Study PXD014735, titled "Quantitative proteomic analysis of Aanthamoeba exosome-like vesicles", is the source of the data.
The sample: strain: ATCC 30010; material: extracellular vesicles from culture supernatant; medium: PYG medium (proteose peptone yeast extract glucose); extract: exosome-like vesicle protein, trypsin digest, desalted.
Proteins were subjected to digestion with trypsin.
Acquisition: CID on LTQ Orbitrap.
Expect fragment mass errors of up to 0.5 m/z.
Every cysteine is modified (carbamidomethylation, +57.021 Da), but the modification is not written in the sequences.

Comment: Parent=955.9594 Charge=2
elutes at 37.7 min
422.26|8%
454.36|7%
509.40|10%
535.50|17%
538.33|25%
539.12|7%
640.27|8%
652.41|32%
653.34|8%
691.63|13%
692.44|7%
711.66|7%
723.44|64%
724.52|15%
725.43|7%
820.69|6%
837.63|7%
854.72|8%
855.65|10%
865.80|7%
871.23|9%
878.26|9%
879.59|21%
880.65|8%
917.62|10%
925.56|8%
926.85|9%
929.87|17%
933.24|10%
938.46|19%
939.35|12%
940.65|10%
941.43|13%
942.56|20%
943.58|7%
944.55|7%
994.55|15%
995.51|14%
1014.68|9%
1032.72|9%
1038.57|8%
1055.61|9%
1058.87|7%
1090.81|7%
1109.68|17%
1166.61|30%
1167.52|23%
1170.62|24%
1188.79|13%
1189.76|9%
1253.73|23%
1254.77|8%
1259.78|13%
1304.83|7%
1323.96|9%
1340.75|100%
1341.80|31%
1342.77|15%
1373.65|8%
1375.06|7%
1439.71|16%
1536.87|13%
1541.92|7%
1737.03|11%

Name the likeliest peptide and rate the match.
GVTITVSSGDDGVANYEAR
How sure: 99%

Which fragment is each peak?
b5-H2O+ 454.36, y4+ 538.33, y5+ 652.41, y5+ isotope 653.34, y14-H2O++ 711.66, y6+ 723.44, y6+ isotope 724.52, y17++ 878.26, y8+ 879.59, y8+ isotope 880.65, b10+ 917.62, y9+ 994.55, b11-H2O+ 1014.68, b11+ 1032.72, y10+ 1109.68, y11+ 1166.61, y11+ isotope 1167.52, b13-H2O+ 1170.62, b13+ 1188.79, b13+ isotope 1189.76, y12+ 1253.73, y12+ isotope 1254.77, b14+ 1259.78, y13+ 1340.75, y13+ isotope 1341.80, b15+ 1373.65, y14+ 1439.71, b16+ 1536.87, b18+ 1737.03